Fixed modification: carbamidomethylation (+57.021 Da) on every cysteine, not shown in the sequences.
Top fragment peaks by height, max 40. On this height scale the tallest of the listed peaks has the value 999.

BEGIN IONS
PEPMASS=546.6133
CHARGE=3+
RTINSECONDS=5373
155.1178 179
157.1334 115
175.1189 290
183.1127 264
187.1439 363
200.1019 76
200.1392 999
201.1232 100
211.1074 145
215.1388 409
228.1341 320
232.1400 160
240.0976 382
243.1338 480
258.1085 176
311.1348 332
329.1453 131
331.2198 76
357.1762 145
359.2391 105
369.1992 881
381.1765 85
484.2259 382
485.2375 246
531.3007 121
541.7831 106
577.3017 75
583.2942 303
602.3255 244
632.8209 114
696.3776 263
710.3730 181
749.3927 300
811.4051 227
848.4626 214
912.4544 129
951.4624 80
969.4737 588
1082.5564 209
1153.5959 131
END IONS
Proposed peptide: NLEQALGTDLVDHGR
Conf.: confident
Modified residues: none
Calculated monoisotopic mass: 1636.8169 Da
Error: +0.7 ppm
From protein: Transcriptional regulator, LysR family (SPO0980, Q5LUS3)
Stretches of unproven order: N1-L2
Ion assignments:
ion	m/z
a2	200.1392
y3	369.1992
y9	969.4737
internal EQ-H2O	240.0976
y4	484.2259
internal EQA-H2O	311.1348
b2	228.1341
y5	583.2942
y1	175.1189
y6	696.3776
b4	485.2375
y7	811.4051
y10	1082.5564
internal EQ	258.1085
y2	232.1400
b2-NH3	211.1074
b3	357.1762
internal EQA	329.1453
y11	1153.5959
y8	912.4544
y12-NH3++	632.8209
y10++	541.7831
y9-H2O	951.4624
internal QA	200.1019
y11++	577.3017
Another precursor seems to contribute: LEVFGADALR, 2+, precursor 545.80. Ions: b2 243.1338, y3 359.2391, y6 602.3255, y7 749.3927, y8 848.4626

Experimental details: Species in the dataset: Alteromonas macleodii and Ruegeria pomeroyi DSS-3. The protease here was trypsin. The peptides were measured on Orbitrap Fusion.